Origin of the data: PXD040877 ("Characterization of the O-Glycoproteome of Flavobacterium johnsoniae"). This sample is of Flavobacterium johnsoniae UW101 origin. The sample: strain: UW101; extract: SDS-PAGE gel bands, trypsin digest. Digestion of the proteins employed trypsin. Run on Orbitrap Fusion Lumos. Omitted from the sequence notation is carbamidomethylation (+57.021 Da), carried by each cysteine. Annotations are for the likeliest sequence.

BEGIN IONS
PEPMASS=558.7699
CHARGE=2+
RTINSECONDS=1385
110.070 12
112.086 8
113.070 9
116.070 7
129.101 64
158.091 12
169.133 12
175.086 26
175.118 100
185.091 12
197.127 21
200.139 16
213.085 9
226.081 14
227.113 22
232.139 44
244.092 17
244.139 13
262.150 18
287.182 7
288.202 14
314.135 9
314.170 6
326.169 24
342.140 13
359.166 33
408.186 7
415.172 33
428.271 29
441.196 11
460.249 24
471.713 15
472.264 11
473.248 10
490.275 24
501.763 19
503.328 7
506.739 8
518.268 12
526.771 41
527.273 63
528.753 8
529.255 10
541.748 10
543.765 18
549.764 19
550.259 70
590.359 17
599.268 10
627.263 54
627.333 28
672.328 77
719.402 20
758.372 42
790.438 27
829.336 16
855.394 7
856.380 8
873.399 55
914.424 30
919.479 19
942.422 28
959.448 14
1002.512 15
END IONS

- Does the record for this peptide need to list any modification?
  Yes, the peptide carries oxidation on W6.

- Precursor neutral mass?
  1115.525 Da, from (m/z − 1.00728) × 2.

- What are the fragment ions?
  175.12 = y1, 550.26 = parent-NH3++, 873.40 = y6, 627.26 = b5, 758.37 = y5, 415.17 = b6++, 359.17 = b3, 914.42 = a7, 942.42 = b7, 627.33 = y4, 490.28 = y3, 227.11 = b2-NH3, 549.76 = parent-H2O++, 829.34 = b6, 471.71 = b7++, 288.20 = y2, 244.14 = b2, 342.14 = b3-NH3, 110.07 = imm H, 158.09 = y1-NH3, 472.26 = y3-H2O, 599.27 = a5, 473.25 = y3-NH3, 314.14 = b5++, 112.09 = imm R-NH3, 506.74 = y7-NH3++, 856.38 = y6-NH3, 855.39 = y6-H2O, 314.17 = y4++

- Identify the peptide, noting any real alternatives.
    SRDMHW(ox)LR [strong]

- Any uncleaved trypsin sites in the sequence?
  It contains 1, located after R2.

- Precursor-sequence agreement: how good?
  Referenced to the computed m/z of 558.7720, the error is -3.8 ppm.

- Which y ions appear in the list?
  y1, y2, y3, y4, y5 and y6.